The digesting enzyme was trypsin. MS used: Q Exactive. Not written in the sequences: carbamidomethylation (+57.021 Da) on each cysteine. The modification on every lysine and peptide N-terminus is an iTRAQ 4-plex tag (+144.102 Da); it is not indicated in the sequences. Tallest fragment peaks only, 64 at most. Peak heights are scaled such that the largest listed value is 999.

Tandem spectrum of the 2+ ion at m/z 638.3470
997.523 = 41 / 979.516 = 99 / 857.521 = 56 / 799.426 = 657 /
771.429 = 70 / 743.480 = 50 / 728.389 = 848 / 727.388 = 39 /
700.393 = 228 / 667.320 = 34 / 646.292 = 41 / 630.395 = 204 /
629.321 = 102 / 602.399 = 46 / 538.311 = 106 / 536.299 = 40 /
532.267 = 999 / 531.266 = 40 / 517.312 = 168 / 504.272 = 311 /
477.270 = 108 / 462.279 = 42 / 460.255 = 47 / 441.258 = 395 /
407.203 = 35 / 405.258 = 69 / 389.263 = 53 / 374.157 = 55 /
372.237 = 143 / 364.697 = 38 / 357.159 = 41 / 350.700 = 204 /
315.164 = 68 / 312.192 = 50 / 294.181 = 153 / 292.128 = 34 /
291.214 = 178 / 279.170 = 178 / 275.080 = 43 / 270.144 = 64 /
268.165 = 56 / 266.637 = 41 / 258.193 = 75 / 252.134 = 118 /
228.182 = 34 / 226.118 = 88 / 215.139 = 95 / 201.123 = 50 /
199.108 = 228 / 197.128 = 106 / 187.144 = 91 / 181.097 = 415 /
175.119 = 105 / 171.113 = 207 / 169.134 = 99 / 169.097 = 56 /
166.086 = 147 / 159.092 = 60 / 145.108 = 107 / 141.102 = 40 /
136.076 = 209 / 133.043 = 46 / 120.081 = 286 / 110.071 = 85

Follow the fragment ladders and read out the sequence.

Neutral precursor mass: 1274.679 Da, from m/z 638.3470 at charge 2+.

Beginning at water plus a proton (19.018), read the y ions from the C-terminus:
y1 166.086: +147.068 = F
y2 279.170: +113.084 = L/I
y4 477.270: +198.100 = a gap consistent with P + T
Whole peptide (MH+) minus the last y ion: 798.42 = an open gap

b ladder, read from the N-terminal end, beginning with a proton (1.007):
b1 258.193: +257.186 = L/I with the terminal +144.10
b2 372.237: +114.044 = N
b3 532.267: +160.030 = C(+57.02)
b4 629.321: +97.054 = P
b5 728.389: +99.068 = V
b6 799.426: +71.037 = A
b8 997.523: +198.097 = a gap consistent with P + T
Subtracting water and the last b ion from MH+: 260.15 = a gap consistent with F + L/I

That gives LNCPVA[gap 198.097]LF; these steps do not settle the rest. Each L may be isoleucine.

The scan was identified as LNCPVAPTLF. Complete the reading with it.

198.097 Da is PT, whose residues add up to 198.100.
The peptide's calculated mass is 1274.681 Da.

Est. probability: 0.99
Labelled peaks: 166.086 [y1]; 279.170 [y2]; 477.270 [y4]; 258.193 [b1]; 372.237 [b2]; 532.267 [b3]; 629.321 [b4]; 728.389 [b5]; 799.426 [b6]; 997.523 [b8]; 979.516 [b8-H2O]; 504.272 [a3]; 700.393 [a5]; 771.429 [a6]; 141.102 [internal AP-CO]; 169.097 [internal AP]; 169.134 [internal PV-CO]; 171.113 [internal VA]; 181.097 [internal PT-H2O]; 187.144 [internal TL-CO]; 197.128 [internal PV]; 199.108 [internal PT]; 215.139 [internal TL]; 252.134 [internal APT-H2O]; 268.165 [internal PVA]; 270.144 [internal APT]; 275.080 [internal NC]; 294.181 [internal PTL-H2O]; 312.192 [internal PTL]; 357.159 [internal CPV]; 120.081 [F immonium]; 133.043 [C(cam) immonium]; 145.108 [intact tag]